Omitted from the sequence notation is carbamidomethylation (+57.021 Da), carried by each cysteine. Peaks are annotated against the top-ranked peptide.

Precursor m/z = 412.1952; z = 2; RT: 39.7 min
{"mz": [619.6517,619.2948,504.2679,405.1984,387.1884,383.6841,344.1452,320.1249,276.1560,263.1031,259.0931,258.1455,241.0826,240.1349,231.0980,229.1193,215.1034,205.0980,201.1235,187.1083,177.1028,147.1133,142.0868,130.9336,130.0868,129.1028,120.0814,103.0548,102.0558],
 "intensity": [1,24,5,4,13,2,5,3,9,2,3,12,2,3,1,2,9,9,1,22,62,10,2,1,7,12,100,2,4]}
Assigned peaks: [(147.1133, "y1"), (276.1560, "y2"), (405.1984, "y3"), (504.2679, "y4"), (619.2948, "y5"), (383.6841, "y6(2+)"), (205.0980, "b2"), (320.1249, "b3"), (129.1028, "y1-18"), (130.0868, "y1-17"), (258.1455, "y2-18"), (387.1884, "y3-18"), (177.1028, "a2"), (187.1083, "int DV-28"), (201.1235, "int VE-28"), (215.1034, "int DV"), (229.1193, "int VE"), (231.0980, "int EE-28"), (241.0826, "int EE-18"), (259.0931, "int EE"), (263.1031, "int FD"), (344.1452, "int DVE"), (102.0558, "E immonium"), (120.0814, "F immonium")]
Candidate: GFDVEEK [0.99]
Chemical formula: C36H54N8O14 | Matched intensity: 97% | Bonds covered: 6 of 6 | Residues whose order the peaks leave open: none

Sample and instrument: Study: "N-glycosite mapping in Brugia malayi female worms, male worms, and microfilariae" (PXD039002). Organism: Brugia malayi. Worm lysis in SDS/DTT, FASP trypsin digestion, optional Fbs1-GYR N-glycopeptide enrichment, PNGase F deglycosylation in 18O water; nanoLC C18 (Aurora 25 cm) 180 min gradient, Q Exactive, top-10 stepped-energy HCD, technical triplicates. Experimental condition: material: whole worms; time: adult male; treatment: PNGase F deglycosylation in 18O water; extract: total tryptic peptides (no enrichment). enzyme=trypsin. Run on Q Exactive.